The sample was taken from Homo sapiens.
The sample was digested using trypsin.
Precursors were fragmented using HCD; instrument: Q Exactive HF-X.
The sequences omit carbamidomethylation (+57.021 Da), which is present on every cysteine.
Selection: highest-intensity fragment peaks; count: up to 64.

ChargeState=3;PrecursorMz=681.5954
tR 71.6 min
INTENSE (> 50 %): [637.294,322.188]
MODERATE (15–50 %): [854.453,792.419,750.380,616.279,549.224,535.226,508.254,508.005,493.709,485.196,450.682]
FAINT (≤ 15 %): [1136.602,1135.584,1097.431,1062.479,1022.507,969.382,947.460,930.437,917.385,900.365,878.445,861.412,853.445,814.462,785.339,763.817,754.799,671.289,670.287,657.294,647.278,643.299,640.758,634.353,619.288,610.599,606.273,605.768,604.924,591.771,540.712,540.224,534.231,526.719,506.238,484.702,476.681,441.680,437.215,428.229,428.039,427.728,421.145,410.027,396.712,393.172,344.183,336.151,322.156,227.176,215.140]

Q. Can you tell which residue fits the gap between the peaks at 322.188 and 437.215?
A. Subtraction gives 115.027, which matches the residue mass of aspartate (D) (115.027).

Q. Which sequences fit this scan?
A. [Acetyl]-S[Phospho]GDHLHNDS[Phospho]QIEADFR, very high, 99%

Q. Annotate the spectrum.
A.
  322.188 y2
  336.151 b6-H3PO4²⁺
  393.172 b7-H3PO4²⁺
  421.145 b4-H3PO4
  437.215 y3
  450.682 b8-H3PO4²⁺
  508.254 y4
  534.231 b5-H3PO4
  619.288 y5-H2O
  637.294 y5
  657.294 y11-H3PO4²⁺
  671.289 b6-H3PO4
  750.380 y6
  754.799 b13-H3PO4²⁺
  785.339 b7-H3PO4
  861.412 y7-NH3
  878.445 y7
  900.365 b8-H3PO4
  917.385 y15²⁺
  947.460 y8-H3PO4
  1062.479 y9-H3PO4

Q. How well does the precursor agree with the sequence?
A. With a calculated m/z of 681.5929, the error comes to +3.7 ppm.

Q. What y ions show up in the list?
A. y2, y3, y4, y5, y6, y7 and y15.

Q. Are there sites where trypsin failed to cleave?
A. None present.